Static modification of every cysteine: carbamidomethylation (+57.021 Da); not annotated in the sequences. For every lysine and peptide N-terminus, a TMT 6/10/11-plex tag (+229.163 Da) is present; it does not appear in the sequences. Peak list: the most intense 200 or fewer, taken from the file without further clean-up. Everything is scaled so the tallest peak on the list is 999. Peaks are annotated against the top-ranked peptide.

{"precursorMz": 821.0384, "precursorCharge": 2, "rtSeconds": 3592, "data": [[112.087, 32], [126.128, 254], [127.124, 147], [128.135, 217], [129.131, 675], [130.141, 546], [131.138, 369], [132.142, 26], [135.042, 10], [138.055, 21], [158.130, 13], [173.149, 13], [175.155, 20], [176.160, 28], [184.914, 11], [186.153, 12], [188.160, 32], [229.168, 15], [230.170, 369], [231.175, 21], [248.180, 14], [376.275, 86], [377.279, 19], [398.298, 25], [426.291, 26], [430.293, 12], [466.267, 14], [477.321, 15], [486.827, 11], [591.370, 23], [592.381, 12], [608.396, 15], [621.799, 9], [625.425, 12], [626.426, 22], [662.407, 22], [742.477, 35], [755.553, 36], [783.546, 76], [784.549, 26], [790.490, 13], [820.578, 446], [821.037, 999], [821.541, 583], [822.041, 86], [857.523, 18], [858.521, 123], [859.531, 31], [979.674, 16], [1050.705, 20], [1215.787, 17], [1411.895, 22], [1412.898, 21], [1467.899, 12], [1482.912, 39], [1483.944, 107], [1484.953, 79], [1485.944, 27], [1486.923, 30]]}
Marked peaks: tag reporter = 126.128; tag reporter = 127.124; tag reporter = 128.135; tag reporter = 129.131; tag reporter = 130.141; tag reporter = 131.138; tag reporter iso1 = 132.142; whole tag = 230.170; whole tag iso1 = 231.175; y1 = 376.275; y1 iso1 = 377.279; a2 = 398.298; b2 = 426.291; y3 = 591.370; y7 2+ = 608.396; int(KPVA) = 625.425; y4 = 662.407; a3 = 755.553; b3 = 783.546; b3 iso1 = 784.549; p 2+ = 821.037; p 2+ iso1 = 821.541; p 2+ iso2 = 822.041; y6 = 858.521; y6 iso1 = 859.531; b5 = 979.674; b6 = 1050.705; y7 = 1215.787
Proposed sequence: PVKPVASQK [98%]
Formula: C67[13C]12H136N15[15N]3O18
Error: +1.8 ppm
Share of listed intensity explained: 81%
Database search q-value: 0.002
Order not shown by the fragments: P1-V2, P4-V5, S7-Q8

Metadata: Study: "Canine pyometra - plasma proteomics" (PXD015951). Derived from Canis lupus familiaris. Conditions of this sample: material: blood plasma. The digesting enzyme was trypsin. MS used: Q Exactive Plus.